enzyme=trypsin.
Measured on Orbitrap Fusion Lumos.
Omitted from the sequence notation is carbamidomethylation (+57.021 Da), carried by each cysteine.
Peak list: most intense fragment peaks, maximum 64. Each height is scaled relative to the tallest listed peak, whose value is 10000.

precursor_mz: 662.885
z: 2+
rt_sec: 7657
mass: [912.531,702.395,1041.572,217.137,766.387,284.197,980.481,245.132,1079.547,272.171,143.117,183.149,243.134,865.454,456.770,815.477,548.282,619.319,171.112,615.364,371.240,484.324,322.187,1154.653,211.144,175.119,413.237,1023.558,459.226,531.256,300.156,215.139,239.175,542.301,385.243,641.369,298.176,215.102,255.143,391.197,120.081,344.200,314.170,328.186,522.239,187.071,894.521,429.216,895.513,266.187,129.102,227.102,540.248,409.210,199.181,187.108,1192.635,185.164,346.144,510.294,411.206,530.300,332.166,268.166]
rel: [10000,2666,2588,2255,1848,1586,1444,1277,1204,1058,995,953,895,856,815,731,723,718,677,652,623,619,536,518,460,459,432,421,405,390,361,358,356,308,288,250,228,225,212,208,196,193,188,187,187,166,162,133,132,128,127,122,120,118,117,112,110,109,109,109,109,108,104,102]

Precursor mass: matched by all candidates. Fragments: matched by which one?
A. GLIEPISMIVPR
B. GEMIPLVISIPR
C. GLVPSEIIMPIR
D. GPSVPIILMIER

Candidate A. b and y ion matches: 15 for A, 3 for B, 3 for C and 2 for D.

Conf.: very strong
Peak identities: 143.117 is a2, 171.112 is b2, 175.119 is y1, 183.149 is int. PI-CO, 211.144 is int. PI, 215.139 is int. IE-CO, 227.102 is int. EP, 243.134 is int. IE, 255.143 is y2-NH3, 266.187 is b3-H2O, 272.171 is y2, 284.197 is b3, 298.176 is int. PIS, 371.240 is y3, 385.243 is a4, 413.237 is b4, 429.216 is int. PISM, 456.770 is y8²⁺, 484.324 is y4, 510.294 is b5, 542.301 is int. PISMI, 615.364 is y5, 641.369 is int. PISMIV, 702.395 is y6, 815.477 is y7, 894.521 is y8-H2O, 895.513 is y8-NH3, 912.531 is y8, 1023.558 is y9-H2O, 1041.572 is y9, 1154.653 is y10
Looks chimeric with: MLVDVFAPEFR, charge 2, m/z 662.34; its peaks: 245.132 is b2, 322.187 is y2, 344.200 is b3, 459.226 is b4, 548.282 is y4, 619.319 is y5, 766.387 is y6, 865.454 is y7, 980.481 is y8, 1079.547 is y9, 1192.635 is y10